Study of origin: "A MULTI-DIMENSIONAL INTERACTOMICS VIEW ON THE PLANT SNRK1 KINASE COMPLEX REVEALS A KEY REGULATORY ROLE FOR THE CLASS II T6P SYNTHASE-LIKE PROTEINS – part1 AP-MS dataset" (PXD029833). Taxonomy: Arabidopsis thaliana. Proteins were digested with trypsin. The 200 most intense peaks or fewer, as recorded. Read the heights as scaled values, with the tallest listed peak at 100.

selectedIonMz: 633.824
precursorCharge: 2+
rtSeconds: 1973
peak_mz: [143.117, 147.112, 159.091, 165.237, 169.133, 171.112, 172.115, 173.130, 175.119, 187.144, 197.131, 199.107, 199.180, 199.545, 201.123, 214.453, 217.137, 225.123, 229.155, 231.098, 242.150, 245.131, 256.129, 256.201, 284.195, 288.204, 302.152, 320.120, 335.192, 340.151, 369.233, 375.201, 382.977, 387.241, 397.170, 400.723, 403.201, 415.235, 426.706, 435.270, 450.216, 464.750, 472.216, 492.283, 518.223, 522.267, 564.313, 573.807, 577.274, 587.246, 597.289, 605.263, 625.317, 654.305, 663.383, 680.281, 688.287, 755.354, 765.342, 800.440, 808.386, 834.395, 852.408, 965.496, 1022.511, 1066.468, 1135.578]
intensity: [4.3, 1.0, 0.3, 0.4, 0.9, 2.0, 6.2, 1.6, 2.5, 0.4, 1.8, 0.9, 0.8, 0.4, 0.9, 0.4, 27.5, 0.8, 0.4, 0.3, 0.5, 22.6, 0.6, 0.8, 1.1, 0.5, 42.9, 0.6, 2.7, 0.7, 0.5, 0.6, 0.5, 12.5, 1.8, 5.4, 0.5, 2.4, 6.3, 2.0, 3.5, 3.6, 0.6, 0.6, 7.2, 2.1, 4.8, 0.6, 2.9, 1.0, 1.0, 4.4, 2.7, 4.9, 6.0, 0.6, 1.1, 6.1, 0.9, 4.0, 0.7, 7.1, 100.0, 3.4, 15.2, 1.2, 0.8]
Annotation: {"147.11": "y1+", "335.19": "y3+", "450.22": "y4+", "597.29": "y5+", "654.31": "y6+", "755.35": "y7+", "852.41": "y8+", "426.71": "y8++", "965.50": "y9+", "1022.51": "y10+", "245.13": "b2+", "302.15": "b3+", "415.24": "b4+", "834.40": "y8-H2O+", "217.14": "a2+", "387.24": "a4+", "143.12": "internal-LG-CO", "171.11": "internal-LG", "199.11": "internal-PT", "256.13": "internal-PTG", "284.20": "internal-LGI", "320.12": "internal-GFD", "518.22": "internal-PTGFD"}
Suggested sequence: MLGIPTGFDSTK
Assignment confidence: 99%
Modified residues: none
Chemical formula: C56H91N13O18S
Neutral mass: 1265.633 Da